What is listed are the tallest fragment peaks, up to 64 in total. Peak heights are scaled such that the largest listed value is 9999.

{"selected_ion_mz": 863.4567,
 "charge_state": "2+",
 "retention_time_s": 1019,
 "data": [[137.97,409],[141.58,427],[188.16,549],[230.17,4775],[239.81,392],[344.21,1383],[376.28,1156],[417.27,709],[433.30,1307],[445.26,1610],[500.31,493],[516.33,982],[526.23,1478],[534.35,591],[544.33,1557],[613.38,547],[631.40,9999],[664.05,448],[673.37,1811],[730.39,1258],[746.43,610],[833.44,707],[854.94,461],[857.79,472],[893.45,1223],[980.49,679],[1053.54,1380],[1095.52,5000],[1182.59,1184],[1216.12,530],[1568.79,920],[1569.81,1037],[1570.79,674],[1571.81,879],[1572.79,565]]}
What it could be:
1. (tmt)-NTVEGYSDPTGK(tmt) (0.99)
PTMs: a TMT 6/10/11-plex tag on the N-terminus and a TMT 6/10/11-plex tag on K12; Formula: C69[13C]8H122N16[15N]2O26; Calculated monoisotopic mass: 1724.8987 Da; Error: +0.1 ppm; Share of listed intensity explained: 79%; Backbone bonds with an ion: 11 of 11; Protein match: 5,6-dihydroxyindole-2-carboxylic acid oxidase (TYRP1, P17643); Neutral mass: 1724.899 Da
Labelled peaks: 376.28 y1 | 433.30 y2 | 534.35 y3 | 631.40 y4 | 746.43 y5 | 1053.54 y8 | 1182.59 y9 | 344.21 b1 | 445.26 b2 | 544.33 b3 | 673.37 b4 | 730.39 b5 | 893.45 b6 | 980.49 b7 | 1095.52 b8 | 613.38 y4-18 | 417.27 a2 | 516.33 a3 | 854.94 p-17^2+ | 230.17 intact tag

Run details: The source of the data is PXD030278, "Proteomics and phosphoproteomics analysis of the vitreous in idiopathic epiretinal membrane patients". Sample source (organism): Homo sapiens. Conditions of this sample: material: vitreous humor. The protease here was trypsin. Fragment spectra were generated by HCD and measured on Orbitrap Exploris 480.